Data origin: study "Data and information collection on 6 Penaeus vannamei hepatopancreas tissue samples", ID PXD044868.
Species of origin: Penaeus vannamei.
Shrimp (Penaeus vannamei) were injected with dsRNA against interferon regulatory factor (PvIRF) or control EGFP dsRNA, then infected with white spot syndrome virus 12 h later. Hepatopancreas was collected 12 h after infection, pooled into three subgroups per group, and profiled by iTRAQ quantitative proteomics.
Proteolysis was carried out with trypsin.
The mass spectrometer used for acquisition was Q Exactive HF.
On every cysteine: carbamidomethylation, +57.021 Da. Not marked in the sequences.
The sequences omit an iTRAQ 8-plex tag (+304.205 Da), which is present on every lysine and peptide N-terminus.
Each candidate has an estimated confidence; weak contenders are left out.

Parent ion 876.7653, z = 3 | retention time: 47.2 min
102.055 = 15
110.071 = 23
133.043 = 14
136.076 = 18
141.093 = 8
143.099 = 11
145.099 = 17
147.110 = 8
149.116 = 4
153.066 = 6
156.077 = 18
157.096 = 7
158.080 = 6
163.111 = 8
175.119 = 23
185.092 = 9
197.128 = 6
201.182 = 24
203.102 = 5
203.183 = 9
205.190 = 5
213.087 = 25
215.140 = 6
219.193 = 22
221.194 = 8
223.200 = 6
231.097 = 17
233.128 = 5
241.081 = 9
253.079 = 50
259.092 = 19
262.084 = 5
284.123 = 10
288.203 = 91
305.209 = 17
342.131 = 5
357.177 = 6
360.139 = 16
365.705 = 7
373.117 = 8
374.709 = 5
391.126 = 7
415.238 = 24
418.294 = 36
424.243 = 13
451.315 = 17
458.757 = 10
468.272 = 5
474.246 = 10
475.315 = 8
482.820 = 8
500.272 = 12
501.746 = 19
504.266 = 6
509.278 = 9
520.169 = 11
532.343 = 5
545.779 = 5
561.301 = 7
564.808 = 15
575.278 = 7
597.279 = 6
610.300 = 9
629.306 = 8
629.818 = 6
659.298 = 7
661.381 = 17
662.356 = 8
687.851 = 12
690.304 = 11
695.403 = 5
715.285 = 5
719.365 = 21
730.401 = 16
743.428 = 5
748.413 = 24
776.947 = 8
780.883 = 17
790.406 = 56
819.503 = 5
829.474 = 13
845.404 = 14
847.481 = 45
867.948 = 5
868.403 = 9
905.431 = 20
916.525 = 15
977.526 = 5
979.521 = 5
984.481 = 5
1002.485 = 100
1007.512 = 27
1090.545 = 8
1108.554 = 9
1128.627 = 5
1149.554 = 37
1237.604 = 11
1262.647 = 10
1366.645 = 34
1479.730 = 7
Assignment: LGGESVCTEEIFPDAGTGTDLR
Probability: 0.99
Mods: only the fixed ones | Molecular formula: C104[13C]7H178N29[15N]O41S | Calculated mass: 2627.2692 Da | Precursor error: +1.9 ppm | Bonds covered: 18 of 21 | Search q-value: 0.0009 | Taxon: Penaeus vannamei | Measured neutral mass: 2627.274 Da | Stretches of unproven order: G16-T17, G18-D20
Assignments:
1002.485,y10+
288.203,y2+
790.406,y8+
847.481,b6+
1149.554,y11+
418.294,b1+
1366.645,b10+
1007.512,b7+
213.087,int(PD)
748.413,b5+
175.119,y1+
719.365,y7+
905.431,y9+
501.746,y10++
259.092,int(EE)
661.381,b4+
231.097,int(TE)
360.139,int(TEE)
730.401,b5-H2O+
102.055,immonium E
133.043,immonium C(cam)
829.474,b6-H2O+
1237.604,b9+
520.169,int(CTEE)
284.123,int(PDA)
1262.647,y12+
1108.554,b8+
185.092,int(PD-CO)
241.081,int(EE-H2O)
475.315,b2+
1090.545,b8-H2O+
373.117,int(CTE-H2O)
575.278,y11++
391.126,int(CTE)
1479.730,b11+
561.301,y5+
342.131,int(TEE-H2O)
979.521,a7+
984.481,y10-H2O+
203.102,int(TE-CO)
262.084,int(CT)
532.343,b3+